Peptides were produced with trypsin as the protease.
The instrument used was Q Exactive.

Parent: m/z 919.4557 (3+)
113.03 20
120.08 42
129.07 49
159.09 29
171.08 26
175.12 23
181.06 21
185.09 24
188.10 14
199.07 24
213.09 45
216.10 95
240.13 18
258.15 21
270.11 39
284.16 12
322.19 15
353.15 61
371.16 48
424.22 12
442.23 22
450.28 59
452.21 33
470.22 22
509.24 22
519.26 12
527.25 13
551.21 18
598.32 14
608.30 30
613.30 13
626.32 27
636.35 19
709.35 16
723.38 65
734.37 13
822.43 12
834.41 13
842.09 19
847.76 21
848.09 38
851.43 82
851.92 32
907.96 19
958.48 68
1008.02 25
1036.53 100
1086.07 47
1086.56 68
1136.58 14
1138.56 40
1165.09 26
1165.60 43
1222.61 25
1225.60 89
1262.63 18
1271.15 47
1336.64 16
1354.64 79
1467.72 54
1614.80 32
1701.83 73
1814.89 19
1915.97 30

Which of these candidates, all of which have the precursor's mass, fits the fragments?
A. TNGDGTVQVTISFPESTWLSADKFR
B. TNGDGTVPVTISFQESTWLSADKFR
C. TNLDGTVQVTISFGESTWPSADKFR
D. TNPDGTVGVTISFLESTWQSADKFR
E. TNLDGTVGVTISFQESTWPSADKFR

Choice D (TNPDGTVGVTISFLESTWQSADKFR). Ion types: b and y; matched: 8 for A, 17 for B, 7 for C, 27 for D and 8 for E.

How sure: 0.99
Peak assignments: 175.12: y1+, 322.19: y2+, 450.28: y3+, 636.35: y5+, 723.38: y6+, 851.43: y7+, 519.26: y8++, 1138.56: y9+, 1225.60: y10+, 613.30: y10++, 1354.64: y11+, 1467.72: y12+, 734.37: y12++, 1614.80: y13+, 1701.83: y14+, 1814.89: y15+, 907.96: y15++, 1915.97: y16+, 958.48: y16++, 1008.02: y17++, 1036.53: y18++, 1086.07: y19++, 1136.58: y20++, 1165.09: y21++, 1222.61: y22++, 1271.15: y23++, 847.76: y23+++, 216.10: b2+, 834.41: y7-NH3+, 1336.64: y11-H2O+, 1262.63: y23-NH3++, 199.07: b2-NH3+, 188.10: a2+, 185.09: internal PD-CO, 213.09: internal PD, 240.13: internal GTV-H2O, 258.15: internal GTV, 270.11: internal PDG, 371.16: internal PDGT, 470.22: internal PDGTV, 527.25: internal PDGTVG, 120.08: imm(F), 159.09: imm(W), 848.09: y23+++ isotope, 1086.56: y19++ isotope, 1165.60: y21++ isotope